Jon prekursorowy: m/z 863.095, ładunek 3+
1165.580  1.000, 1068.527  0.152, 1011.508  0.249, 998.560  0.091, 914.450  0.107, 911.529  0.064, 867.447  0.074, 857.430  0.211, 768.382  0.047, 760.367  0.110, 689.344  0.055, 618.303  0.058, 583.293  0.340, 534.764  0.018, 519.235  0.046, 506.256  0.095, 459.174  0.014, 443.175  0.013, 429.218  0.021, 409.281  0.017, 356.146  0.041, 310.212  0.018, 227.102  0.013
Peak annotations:
- 519.24: y4+
- 618.30: y5+ +V
- 689.34: y6+ +A
- 857.43: y8+ +PA
- 429.22: y8++
- 914.45: y9+ +G
- 1011.51: y10+ +P
- 506.26: y10++
- 1068.53: y11+ +G
- 534.76: y11++
- 1165.58: y12+ +P
- 583.29: y12++
- 459.17: b4+
- 768.38: b7+ +PVL
- 867.45: b8+ +V
- 227.10: int(EP)
- 310.21: int(PVL)
- 356.15: int(EEP)
- 409.28: int(PVLV)
- 443.18: int(SPEE)
Interpretation: AEEEPVLVLSPEEPGPGPAAVSC(+57.02)PR
Certainty: 0.99
Modified residues: carbamidomethylation on C23 | Molecular formula: C112H179N29O39S | Monoisotopic mass: 2586.2636 Da | Protein: Podocan (PODN, Q7Z5L7) | Position in protein: 46-70 | Species: Homo sapiens | Cleavage: one end was not made by the enzyme

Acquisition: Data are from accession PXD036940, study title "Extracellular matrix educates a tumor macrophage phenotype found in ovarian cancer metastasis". The sample was prepared from Homo sapiens. Recorded for this sample: clinical group: ovarian cancer metastasis; extract: ECM enrichment, urea solubilization, trypsin digest. The peptides result from digestion with trypsin. The measurements were made on Q Exactive.